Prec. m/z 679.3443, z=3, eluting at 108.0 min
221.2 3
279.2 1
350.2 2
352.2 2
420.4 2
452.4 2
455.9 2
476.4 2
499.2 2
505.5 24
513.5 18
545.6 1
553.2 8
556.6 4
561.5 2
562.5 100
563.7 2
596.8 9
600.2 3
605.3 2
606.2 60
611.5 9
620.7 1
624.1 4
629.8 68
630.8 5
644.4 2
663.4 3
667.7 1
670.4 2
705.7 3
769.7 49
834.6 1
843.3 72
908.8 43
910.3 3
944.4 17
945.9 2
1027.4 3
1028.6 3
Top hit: [TMT6plex]-HK[TMT6plex]DAVPDMGQFMAM
Probability: 0.99
Modified residues: a TMT 6/10/11-plex tag on the N-terminus and a TMT 6/10/11-plex tag on K2
Theoretical neutral mass: 2035.0095 Da
Precursor error: +0.8 ppm
Intensity explained: 87%
Cleavages seen: 8 of 13
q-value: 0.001
Protein match: Ubiquitinconjugating enzyme subfamily protein (PAPYR_6789, A0ABQ8UK41)
Location: 369-382
Species: Paratrimastix pyriformis
Peptide ends: one end was not made by the enzyme
Fragment annotation:
- y2, 221.2
- b3++, 420.4
- b5++, 505.5
- b10+++, 513.5
- b11+++, 562.5
- b12+++, 606.2
- b7++, 611.5
- b13+++, 629.8
- b9++, 705.7
- b10++, 769.7
- b11++, 843.3
- b12++, 908.8
- b13++, 944.4
- y9, 1027.4

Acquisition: The sample comes from Paratrimastix pyriformis. Digested with trypsin. Fragmentation was carried out by CID, with Orbitrap Fusion as the instrument. Fragment masses are of low resolution, good to about 0.5 m/z.